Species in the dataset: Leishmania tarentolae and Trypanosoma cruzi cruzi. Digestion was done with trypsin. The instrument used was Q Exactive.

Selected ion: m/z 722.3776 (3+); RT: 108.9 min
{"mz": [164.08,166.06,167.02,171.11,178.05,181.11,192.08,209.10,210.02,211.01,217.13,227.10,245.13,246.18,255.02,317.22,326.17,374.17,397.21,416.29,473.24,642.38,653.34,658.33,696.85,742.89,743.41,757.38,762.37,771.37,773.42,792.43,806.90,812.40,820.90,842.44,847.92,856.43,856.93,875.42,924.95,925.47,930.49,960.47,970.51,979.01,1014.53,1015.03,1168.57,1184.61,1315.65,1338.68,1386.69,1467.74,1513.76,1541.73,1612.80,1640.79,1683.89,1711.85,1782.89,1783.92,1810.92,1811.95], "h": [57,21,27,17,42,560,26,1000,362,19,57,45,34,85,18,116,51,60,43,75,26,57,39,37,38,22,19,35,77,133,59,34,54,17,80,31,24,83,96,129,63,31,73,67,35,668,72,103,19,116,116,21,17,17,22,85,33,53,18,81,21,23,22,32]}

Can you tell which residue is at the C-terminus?
That is lysine (K).

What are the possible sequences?
HAPFEVQQLRADMPEVAVK
Confidence: 99%

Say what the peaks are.
209.10 b2+, 979.01 y17++, 181.11 a2+, 875.42 b15++, 317.22 y3+, 1015.03 y18++ 13C, 246.18 y2+, 762.37 b13++, 416.29 y4+, 930.49 y16++, 1014.53 y18++, 960.47 b17++, 924.95 b16++, 374.17 internal-PFE, 773.42 y7+, 217.13 internal-PF-CO, 642.38 y6+, 326.17 internal-PEV, 227.10 internal-PE, 397.21 internal-PEVA, 696.85 b12++, 792.43 y14++, 245.13 internal-PF, 473.24 internal-PFEV, 742.89 y13++, 171.11 internal-VA

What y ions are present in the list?
y2, y3, y4, y6, y7, y13, y14, y16, y17 and y18.

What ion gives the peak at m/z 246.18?
The ion y2+ gives the peak at m/z 246.18; it corresponds to the last 2 residues (VK), charge 1+.

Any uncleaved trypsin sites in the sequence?
1 missed, following R10.

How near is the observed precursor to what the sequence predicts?
The theoretical m/z is 722.3772, which gives an error of +0.5 ppm.